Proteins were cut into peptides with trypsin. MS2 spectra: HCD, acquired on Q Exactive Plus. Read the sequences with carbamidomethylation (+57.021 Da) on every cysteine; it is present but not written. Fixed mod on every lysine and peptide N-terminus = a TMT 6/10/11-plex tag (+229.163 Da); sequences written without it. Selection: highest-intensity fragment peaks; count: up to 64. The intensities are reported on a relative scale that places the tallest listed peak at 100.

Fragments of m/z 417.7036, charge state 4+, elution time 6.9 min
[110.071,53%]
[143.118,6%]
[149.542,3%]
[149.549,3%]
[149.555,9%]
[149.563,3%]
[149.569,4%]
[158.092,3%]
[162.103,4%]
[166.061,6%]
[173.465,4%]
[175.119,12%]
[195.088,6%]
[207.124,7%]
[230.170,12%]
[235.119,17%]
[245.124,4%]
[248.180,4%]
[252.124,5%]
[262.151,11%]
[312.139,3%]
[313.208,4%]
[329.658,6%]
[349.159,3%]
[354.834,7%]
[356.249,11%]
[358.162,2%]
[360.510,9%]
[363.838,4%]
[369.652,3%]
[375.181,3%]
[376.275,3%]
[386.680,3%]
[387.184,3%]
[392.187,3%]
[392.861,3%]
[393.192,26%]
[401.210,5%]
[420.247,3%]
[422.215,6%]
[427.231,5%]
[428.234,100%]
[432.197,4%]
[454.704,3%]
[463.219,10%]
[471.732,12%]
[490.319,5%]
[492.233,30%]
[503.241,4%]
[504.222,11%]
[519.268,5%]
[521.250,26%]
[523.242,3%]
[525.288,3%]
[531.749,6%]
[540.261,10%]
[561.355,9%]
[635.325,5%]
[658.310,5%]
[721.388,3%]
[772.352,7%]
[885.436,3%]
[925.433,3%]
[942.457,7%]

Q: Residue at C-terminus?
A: R, that is, arginine.

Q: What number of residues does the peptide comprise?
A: A total of 12 residues.

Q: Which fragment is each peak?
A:
175.119 y1 +R
262.151 y2 +S
393.192 y3 +M
521.250 y4 +Q
658.310 y5 +H
329.658 y5^2
772.352 y6 +N
386.680 y6^2
885.436 y7 +L
942.457 y8 +G
471.732 y8^2
540.261 y9^2 +H
360.510 y9^3
392.861 y10^3 +P
492.233 b2 +M(+15.99)D
392.187 b5^2 +PHG
158.092 y1-NH3
245.124 y2-NH3
375.181 y3-H2O
503.241 y4-H2O
504.222 y4-NH3
252.124 y4-H2O^2
925.433 y8-NH3
463.219 y8-NH3^2
531.749 y9-NH3^2
428.234 b2-CH4SO
525.288 b3-CH4SO
195.088 internal-HG
207.124 internal-PH-CO
235.119 internal-PH
422.215 internal-HGLN
519.268 internal-PHGLN
110.071 immonium H
230.170 cleaved tag

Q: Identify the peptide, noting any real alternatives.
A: M(+15.99)DPHGLNHQMSR
Match confidence: 99%

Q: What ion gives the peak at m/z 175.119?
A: m/z 175.119 is identified as y1, representing the last residue (R), charge 1+.

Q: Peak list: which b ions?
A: b2 and b5.

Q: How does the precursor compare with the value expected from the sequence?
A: Referenced to the computed m/z of 417.7040, the error is -1.1 ppm.

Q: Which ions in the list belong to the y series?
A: y1, y2, y3, y4, y5, y6, y7, y8, y9 and y10.